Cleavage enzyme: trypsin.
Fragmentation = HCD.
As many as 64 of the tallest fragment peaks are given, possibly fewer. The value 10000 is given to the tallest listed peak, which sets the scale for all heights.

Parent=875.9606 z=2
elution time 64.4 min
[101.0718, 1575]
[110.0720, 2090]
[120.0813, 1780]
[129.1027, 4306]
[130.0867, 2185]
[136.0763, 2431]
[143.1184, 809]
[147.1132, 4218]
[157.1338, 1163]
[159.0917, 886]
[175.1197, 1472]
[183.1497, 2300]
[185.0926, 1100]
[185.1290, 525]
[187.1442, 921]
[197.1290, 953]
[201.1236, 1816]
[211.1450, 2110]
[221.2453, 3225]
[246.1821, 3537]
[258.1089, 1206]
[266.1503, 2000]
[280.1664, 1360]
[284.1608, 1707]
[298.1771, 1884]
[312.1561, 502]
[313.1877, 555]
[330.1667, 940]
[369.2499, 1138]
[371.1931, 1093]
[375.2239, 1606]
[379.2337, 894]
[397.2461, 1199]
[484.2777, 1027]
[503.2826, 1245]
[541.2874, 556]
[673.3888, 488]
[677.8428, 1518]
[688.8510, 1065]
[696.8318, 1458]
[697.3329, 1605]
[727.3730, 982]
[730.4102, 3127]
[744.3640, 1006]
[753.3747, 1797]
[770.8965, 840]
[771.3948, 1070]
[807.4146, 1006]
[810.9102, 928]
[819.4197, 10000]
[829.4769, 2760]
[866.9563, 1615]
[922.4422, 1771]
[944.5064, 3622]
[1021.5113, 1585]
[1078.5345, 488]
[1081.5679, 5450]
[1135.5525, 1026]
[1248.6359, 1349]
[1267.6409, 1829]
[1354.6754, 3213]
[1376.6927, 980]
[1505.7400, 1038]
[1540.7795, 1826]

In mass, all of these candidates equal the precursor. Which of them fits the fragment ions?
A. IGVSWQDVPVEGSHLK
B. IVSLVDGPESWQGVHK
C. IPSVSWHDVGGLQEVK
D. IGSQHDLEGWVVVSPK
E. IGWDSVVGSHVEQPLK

Which one? C, IPSVSWHDVGGLQEVK.

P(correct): 99%
Annotated peaks:
ion	m/z
y(15)++	819.4197
y(10)	1081.5679
y(1)-H2O	129.1027
y(1)	147.1132
y(9)	944.5064
y(2)	246.1821
y(12)	1354.6754
y(7)	730.4102
y(8)	829.4769
a(2)	183.1497
y(1)-NH3	130.0867
b(2)	211.1450
imm H	110.0720
int PSV-H2O	266.1503
b(3)	298.1771
y(11)	1267.6409
y(14)	1540.7795
b(14)++	753.3747
b(8)	922.4422
int PSV	284.1608
precursor-H2O++	866.9563
y(3)	375.2239
b(9)	1021.5113
imm Q	101.0718
y(12)++	677.8428
b(3)-H2O	280.1664
b(12)	1248.6359
y(4)	503.2826
int QE	258.1089
b(4)	397.2461
a(4)	369.2499
int PS	185.0926
int LQE	371.1931
y(14)++ iso1	771.3948
b(13)++	688.8510
b(14)	1505.7400
b(5)	484.2777
b(11)	1135.5525
b(14)-H2O++	744.3640
b(7)	807.4146
y(13)++	727.3730
b(13)	1376.6927
y(15)-NH3++	810.9102
b(4)-H2O	379.2337
imm W	159.0917
y(14)++	770.8965
y(10)++	541.2874
y(6)	673.3888
b(10)	1078.5345